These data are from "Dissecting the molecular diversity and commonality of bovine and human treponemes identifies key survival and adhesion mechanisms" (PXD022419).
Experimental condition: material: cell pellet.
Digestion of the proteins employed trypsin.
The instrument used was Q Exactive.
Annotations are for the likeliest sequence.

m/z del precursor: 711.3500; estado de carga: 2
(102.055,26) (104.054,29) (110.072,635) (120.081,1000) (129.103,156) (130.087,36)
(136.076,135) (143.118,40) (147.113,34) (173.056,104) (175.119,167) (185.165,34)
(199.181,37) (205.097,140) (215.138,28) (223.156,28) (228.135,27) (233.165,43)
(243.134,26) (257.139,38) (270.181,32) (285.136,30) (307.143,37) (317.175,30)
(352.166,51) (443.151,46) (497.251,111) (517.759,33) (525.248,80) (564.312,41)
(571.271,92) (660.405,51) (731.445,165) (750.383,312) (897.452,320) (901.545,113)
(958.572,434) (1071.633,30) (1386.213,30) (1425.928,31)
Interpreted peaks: E immonium (102.055), H immonium (110.072), F immonium (120.081), Y immonium (136.076), y1 (175.119), internal EL-CO (215.138), internal EL (243.134), internal HF-CO (257.139), internal HF (285.136), a4 (497.251), y8++ (517.759), b4 (525.248), y4 (564.312), y6 (750.383), y7 (897.452)
Call: (-17.03)-QYLHFGELFER
Posterior probability: 95%
Formula: C68H92N16O18 | Monoisotopic mass: 1420.6776 Da | Precursor mass error: +5.6 ppm | Bond coverage: 5 of 10 | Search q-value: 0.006 | Observed mass: 1420.685 Da | Order not fixed by the main ion series: Q1-L3, G6-E7, L8-E10
Probable second peptide in the scan: FGFIGGIAGTIITR/2 at m/z 711.91, with b2 (205.097), b3 (352.166), y6 (660.405), y7 (731.445), y9 (901.545), y10 (958.572)